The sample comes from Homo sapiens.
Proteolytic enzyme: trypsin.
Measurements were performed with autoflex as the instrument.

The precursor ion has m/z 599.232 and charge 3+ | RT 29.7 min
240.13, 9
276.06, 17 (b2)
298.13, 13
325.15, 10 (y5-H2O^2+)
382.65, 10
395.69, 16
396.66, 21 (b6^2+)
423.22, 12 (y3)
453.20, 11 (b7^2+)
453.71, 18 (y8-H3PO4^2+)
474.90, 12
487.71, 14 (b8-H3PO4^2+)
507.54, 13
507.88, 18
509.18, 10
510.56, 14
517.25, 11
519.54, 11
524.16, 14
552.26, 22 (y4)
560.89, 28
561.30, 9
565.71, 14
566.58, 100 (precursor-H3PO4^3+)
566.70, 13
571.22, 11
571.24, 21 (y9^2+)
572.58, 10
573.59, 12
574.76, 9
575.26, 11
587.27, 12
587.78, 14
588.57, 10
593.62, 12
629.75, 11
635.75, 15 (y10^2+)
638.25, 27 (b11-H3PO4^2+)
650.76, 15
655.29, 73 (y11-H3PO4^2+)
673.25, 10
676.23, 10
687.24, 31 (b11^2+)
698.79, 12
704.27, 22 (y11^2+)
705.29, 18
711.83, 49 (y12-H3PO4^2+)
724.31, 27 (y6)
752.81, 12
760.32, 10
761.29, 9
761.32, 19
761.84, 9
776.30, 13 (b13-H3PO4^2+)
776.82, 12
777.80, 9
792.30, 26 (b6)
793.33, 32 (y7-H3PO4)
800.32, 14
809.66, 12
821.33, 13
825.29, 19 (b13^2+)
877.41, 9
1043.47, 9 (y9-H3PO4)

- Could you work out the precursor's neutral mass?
  1794.674 Da, the result of (m/z minus 1.00728) times 3.

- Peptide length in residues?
  Residue count: 14.

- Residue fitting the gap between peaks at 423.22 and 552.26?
  Gap of 129.04 observed, consistent with residue mass 129.04 for glutamate (E).

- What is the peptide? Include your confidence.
  DC(+57.02)IHEHLS(+79.97)GDEFEK
Certainty: firm, 99%
Runners-up: nothing close

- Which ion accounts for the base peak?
  The peak at m/z 566.58 is assigned to precursor-H3PO4^3+, which represents the whole peptide after loss of phosphoric acid.

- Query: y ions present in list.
  y3, y4, y6, y9, y10 and y11.

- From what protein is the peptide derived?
  Transcription factor E2F8 (E2F8, A0AVK6), residues 95 to 108.

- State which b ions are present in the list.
  b2, b6, b7, b11 and b13.